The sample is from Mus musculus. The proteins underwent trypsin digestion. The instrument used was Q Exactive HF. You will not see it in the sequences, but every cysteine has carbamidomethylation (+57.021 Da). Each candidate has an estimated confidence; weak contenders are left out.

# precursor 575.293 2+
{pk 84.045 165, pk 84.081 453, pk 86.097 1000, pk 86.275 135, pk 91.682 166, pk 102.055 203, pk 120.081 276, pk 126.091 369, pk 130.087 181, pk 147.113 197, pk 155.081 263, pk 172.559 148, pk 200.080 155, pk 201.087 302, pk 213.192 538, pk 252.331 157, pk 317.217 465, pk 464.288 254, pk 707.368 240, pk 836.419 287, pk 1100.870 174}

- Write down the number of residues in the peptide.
  9 amino acid residues.

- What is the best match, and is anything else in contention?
  EALENEFK(ac)K - very strong

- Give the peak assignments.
  imm(E-H2O) 84.045; imm(K-NH3) 84.081; imm(L/I) 86.097; a(1) 102.055; imm(F) 120.081; imm(K(ac)-NH3) 126.091; y(1)-NH3 130.087; y(1) 147.113; b(2) 201.087; y(2) 317.217; y(3) 464.288; y(5) 707.368; y(6) 836.419